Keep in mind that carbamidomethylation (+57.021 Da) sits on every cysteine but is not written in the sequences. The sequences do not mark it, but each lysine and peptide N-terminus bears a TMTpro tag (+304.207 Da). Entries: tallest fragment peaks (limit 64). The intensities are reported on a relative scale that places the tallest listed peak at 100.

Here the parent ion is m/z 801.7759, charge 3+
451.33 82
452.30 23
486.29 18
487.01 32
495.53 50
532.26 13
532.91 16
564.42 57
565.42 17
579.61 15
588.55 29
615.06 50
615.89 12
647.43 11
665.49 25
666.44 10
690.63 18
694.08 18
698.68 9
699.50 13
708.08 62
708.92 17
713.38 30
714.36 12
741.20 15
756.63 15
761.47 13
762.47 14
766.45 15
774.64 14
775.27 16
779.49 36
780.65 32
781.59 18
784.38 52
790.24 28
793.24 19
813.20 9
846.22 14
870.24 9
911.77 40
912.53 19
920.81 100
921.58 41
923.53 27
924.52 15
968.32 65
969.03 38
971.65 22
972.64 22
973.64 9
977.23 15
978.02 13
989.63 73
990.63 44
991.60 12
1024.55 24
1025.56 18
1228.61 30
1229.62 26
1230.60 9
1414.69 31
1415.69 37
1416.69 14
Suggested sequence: FTCPLTGM(ox)WPINTLK (almost certain)
Bonds covered: 10 of 14
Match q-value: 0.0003
Protein: Beta-2-glycoprotein 1 (Apoh, A6HK92)
Residues: 64-78
Taxon: Rattus norvegicus
Neutral mass: 2402.306 Da
Residues whose order the peaks leave open: F1-C3, P4-L5, G7-M8
Interpreted peaks:
y1	451.33
y6++	495.53
b7-H2O++	532.26
y2	564.42
y2 iso1	565.42
y7++	588.55
b8++	615.06
y3-H2O	647.43
y3	665.49
y3 iso1	666.44
y9++	690.63
b9++	708.08
b3	713.38
b3 iso1	714.36
y10++	741.20
b10++	756.63
y4-H2O	761.47
y4-NH3	762.47
y4	779.49
b11++	813.20
y12++	846.22
b12++	870.24
b13++	920.81
b5	923.53
b5 iso1	924.52
y6-H2O	971.65
b14++	977.23
y6	989.63
y6 iso1	990.63
b6	1024.55
b6 iso1	1025.56
b8	1228.61
b8 iso1	1229.62
b9	1414.69

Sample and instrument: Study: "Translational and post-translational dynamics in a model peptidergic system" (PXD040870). Source species: Rattus norvegicus. Proteolysis: trypsin. How were the spectra acquired? On Orbitrap Fusion Lumos, using CID. Fragments were measured at unit resolution, so match them within 0.5 m/z.